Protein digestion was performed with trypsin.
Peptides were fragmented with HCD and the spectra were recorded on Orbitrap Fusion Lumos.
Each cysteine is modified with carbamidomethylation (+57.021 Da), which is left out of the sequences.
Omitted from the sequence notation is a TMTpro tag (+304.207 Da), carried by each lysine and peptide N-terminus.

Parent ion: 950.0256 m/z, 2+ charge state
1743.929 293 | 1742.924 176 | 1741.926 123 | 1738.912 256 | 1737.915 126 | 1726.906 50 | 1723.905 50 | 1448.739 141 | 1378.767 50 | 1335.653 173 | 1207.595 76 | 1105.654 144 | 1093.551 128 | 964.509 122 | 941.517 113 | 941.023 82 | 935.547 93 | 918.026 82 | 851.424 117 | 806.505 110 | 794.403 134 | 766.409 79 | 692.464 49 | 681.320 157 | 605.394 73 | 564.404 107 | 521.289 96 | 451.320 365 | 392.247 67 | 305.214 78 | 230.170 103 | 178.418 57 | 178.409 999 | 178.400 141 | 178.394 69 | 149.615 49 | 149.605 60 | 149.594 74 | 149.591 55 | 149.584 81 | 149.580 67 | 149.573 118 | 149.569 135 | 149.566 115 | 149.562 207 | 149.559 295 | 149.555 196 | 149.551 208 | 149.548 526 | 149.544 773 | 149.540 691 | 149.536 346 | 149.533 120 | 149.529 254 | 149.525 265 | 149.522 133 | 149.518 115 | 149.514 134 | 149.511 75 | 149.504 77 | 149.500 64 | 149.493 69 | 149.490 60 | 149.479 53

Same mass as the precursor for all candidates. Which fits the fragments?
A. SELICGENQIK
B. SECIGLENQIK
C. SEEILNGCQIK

B, that is, SECIGLENQIK. The matched b and y ions number 13 for A, 17 for B and 9 for C.

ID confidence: 99%
Peak labels: {"451.32": "y1 +K", "564.40": "y2 +I", "692.46": "y3 +Q", "806.51": "y4 +N", "935.55": "y5 +E", "1105.65": "y7 +GL", "1378.77": "y9 +CI", "392.25": "b1 +S", "521.29": "b2 +E", "681.32": "b3 +C", "794.40": "b4 +I", "851.42": "b5 +G", "964.51": "b6 +L", "1093.55": "b7 +E", "1207.60": "b8 +N", "1335.65": "b9 +Q", "1448.74": "b10 +I", "766.41": "a4", "941.02": "prec-18(2+)", "941.52": "prec-17(2+)", "305.21": "whole tag"}